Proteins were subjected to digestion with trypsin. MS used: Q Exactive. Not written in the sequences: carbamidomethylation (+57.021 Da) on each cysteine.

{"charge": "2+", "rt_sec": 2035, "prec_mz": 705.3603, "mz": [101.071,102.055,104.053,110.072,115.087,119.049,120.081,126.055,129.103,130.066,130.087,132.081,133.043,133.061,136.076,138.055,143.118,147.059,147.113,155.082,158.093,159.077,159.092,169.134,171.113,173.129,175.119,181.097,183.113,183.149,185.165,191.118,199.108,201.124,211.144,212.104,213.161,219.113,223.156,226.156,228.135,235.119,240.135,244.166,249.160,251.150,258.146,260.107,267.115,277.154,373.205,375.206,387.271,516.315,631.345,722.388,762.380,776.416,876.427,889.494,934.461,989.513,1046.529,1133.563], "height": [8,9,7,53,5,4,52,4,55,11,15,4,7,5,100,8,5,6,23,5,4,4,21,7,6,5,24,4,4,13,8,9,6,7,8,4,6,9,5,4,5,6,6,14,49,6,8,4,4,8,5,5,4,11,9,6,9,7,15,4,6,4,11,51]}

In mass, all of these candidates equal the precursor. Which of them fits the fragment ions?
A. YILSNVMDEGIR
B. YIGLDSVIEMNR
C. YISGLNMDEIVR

Pick C, YISGLNMDEIVR.

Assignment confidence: almost certain, 99%
Labelled peaks: 175.119 y1 +R | 387.271 y3 +IV | 516.315 y4 +E | 631.345 y5 +D | 762.380 y6 +M | 876.427 y7 +N | 989.513 y8 +L | 1046.529 y9 +G | 1133.563 y10 +S | 277.154 b2 +YI | 158.093 y1-NH3 | 249.160 a2 | 240.135 int(ISG-H2O) | 258.146 int(ISG) | 102.055 immonium E | 104.053 immonium M | 136.076 immonium Y